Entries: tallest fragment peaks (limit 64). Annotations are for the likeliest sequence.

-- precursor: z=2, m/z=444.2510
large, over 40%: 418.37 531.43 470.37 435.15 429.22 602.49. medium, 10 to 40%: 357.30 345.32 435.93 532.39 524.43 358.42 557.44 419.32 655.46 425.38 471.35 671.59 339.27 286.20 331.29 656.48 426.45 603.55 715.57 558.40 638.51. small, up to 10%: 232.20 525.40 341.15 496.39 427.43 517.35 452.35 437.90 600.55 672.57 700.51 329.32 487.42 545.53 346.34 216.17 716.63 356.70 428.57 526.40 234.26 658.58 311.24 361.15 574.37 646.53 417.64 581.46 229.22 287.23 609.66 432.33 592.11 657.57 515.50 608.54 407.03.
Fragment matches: [(418.37, "y(4)"), (531.43, "y(5)"), (470.37, "b(5)"), (435.15, "prec-H2O 2+"), (602.49, "y(6)"), (357.30, "b(4)"), (532.39, "y(5) isotope"), (557.44, "b(6)"), (419.32, "y(4) isotope"), (471.35, "b(5) isotope"), (339.27, "b(4)-H2O"), (286.20, "b(3)"), (331.29, "y(3)"), (656.48, "b(7)"), (603.55, "y(6) isotope"), (715.57, "y(7)"), (558.40, "b(6) isotope"), (638.51, "b(7)-H2O"), (232.20, "y(2)"), (452.35, "b(5)-H2O"), (329.32, "a(4)"), (716.63, "y(7) isotope"), (657.57, "b(7) isotope")]
Possible sequences:
1. GDLAISVGR 0.99
Error: +0.2 ppm
Intensity explained: 61%
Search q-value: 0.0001
Measured neutral mass: 886.487 Da

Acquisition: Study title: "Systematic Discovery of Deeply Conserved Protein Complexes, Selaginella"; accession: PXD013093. Organism(s): Selaginella moellendorffii. Sample conditions: run type: fraction series; material: green tissue; extract: native protein extract, size exclusion chromatography; fraction: SEC fraction 26. The protease here was trypsin. MS instrument: Orbitrap Fusion Lumos. Low-resolution MS/MS; allow 0.5 m/z on fragment masses.